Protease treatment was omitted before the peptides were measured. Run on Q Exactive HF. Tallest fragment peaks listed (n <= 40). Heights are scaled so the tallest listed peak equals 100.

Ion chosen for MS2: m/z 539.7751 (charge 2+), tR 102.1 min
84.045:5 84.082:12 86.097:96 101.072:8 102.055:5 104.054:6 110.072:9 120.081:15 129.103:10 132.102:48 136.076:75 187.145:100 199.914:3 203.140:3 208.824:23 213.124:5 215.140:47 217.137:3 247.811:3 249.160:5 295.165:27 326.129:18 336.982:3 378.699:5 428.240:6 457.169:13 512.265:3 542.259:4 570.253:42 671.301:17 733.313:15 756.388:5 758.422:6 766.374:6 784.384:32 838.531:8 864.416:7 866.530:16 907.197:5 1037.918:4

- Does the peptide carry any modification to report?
  No reportable modification.

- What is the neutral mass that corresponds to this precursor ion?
  Mass (neutral) 1077.536 Da, computed as (m/z − 1.00728) × 2.

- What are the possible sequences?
  * TLMGHMLYL, 0.98

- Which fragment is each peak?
  86.10 = Imm-L/I, 104.05 = Imm-M, 110.07 = Imm-H, 132.10 = y1, 136.08 = Imm-Y, 187.15 = a2, 215.14 = b2, 295.17 = y2, 326.13 = MGH internal, 457.17 = MGHM internal, 671.30 = b6, 756.39 = a7, 766.37 = b7-18, 784.38 = b7, 864.42 = y7

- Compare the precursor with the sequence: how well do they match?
  Theoretical m/z = 539.7748, thus error = +0.5 ppm.

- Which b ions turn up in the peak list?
  b2, b6 and b7.